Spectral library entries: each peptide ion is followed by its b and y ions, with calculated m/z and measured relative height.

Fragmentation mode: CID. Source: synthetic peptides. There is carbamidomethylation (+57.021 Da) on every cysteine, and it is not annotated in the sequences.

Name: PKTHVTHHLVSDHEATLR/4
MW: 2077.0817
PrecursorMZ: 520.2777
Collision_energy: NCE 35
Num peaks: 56
175.119 8 y_1
195.129 2 y_3^2
226.155 13 b_2
230.648 12 y_4^2
267.817 1 b_7^3
282.169 2 b_5^2
288.203 5 y_2
310.154 1 y_8^3
313.503 2 b_8^3
327.203 2 b_3
332.692 2 b_6^2
351.198 2 b_9^3
363.698 30 y_6^2
380.872 4 y_10^3
384.221 2 b_10^3
389.251 10 y_3
401.222 4 b_7^2
413.232 3 b_11^3
421.212 16 y_7^2
426.558 45 y_11^3
451.574 5 b_12^3
460.288 46 y_4
464.262 12 b_4
469.751 13 b_8^2
472.244 15 y_12^3
497.260 14 b_13^3
505.927 16 y_13^3
514.262 5 y_9^2
526.293 6 b_9^2
538.950 9 y_14^3
540.274 17 b_14^3
563.330 5 b_5
563.953 17 b_15^3
570.804 18 y_10^2
575.828 7 b_10^2
584.636 47 y_15^3
589.330 77 y_5
597.636 3 b_16^3
618.319 60 y_16^3
619.344 100 b_11^2
635.331 9 b_17^3
639.333 17 y_11^2
661.017 24 y_17^3
664.378 7 b_6
676.857 31 b_12^2
707.863 5 y_12^2
726.389 5 y_6
745.387 8 b_13^2
758.387 11 y_13^2
801.437 13 b_7
807.921 15 y_14^2
809.908 17 b_14^2
841.416 3 y_7
876.450 2 y_15^2
928.448 5 y_8
1027.517 3 y_9

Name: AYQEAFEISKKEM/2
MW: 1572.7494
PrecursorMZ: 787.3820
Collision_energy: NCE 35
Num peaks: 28
235.108 2 b_2
279.101 2 y_2
363.166 5 b_3
407.196 17 y_3
492.209 8 b_4
506.263 1 y_8^2
535.291 15 y_4
541.781 4 y_9^2
563.246 9 b_5
584.288 3 b_10^2
606.302 4 y_10^2
622.323 34 y_5
648.335 5 b_11^2
670.332 23 y_11^2
710.314 19 b_6
712.856 100 b_12^2
735.407 26 y_6
751.863 16 y_12^2
839.357 21 b_7
864.450 22 y_7
952.441 22 b_8
1011.518 43 y_8
1039.473 12 b_9
1082.555 39 y_9
1167.568 6 b_10
1211.598 20 y_10
1295.663 23 b_11
1339.656 6 y_11

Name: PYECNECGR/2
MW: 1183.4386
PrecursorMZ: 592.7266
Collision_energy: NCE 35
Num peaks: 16
232.140 5 y_2
261.123 23 b_2
390.166 18 b_3
392.171 22 y_3
398.147 2 y_6^2
521.214 11 y_4
544.200 20 y_8^2
550.197 9 b_4
635.257 17 y_5
664.240 2 b_5
793.282 6 b_6
795.287 48 y_6
924.330 100 y_7
953.313 3 b_7
1010.334 1 b_8
1087.393 20 y_8

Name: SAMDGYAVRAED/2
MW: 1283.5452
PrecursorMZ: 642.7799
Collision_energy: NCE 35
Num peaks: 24
263.087 3 y_2
290.117 2 b_3
334.124 8 y_3
405.144 13 b_4
462.165 5 b_5
476.221 9 b_9^2
490.226 96 y_4
498.225 3 y_9^2
511.740 7 b_10^2
563.745 53 y_10^2
576.261 100 b_11^2
589.294 42 y_5
599.264 6 y_11^2
625.229 44 b_6
660.331 69 y_6
696.266 21 b_7
795.334 47 b_8
823.394 18 y_7
880.416 37 y_8
951.435 34 b_9
995.443 31 y_9
1022.472 21 b_10
1126.483 7 y_10
1151.515 2 b_11

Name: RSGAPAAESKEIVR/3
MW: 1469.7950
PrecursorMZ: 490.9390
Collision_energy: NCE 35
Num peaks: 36
175.119 15 y_1
186.603 5 b_4^2
235.130 6 b_5^2
258.661 2 y_4^2
270.648 5 b_6^2
274.187 8 y_2
306.167 10 b_7^2
322.708 10 y_5^2
366.224 88 y_6^2
370.688 9 b_8^2
372.199 28 b_4
387.271 25 y_3
414.204 26 b_9^2
430.745 10 y_7^2
466.264 35 y_8^2
469.252 44 b_5
478.251 12 b_10^2
516.314 100 y_4
540.289 44 b_6
542.773 15 b_11^2
550.309 10 y_10^2
585.828 9 y_11^2
599.315 14 b_12^2
611.326 55 b_7
614.338 7 y_12^2
644.409 24 y_5
648.849 17 b_13^2
657.854 17 y_13^2
731.441 37 y_6
740.369 74 b_8
827.401 27 b_9
860.484 10 y_7
931.521 3 y_8
955.496 2 b_10
1002.558 2 y_9
1099.611 2 y_10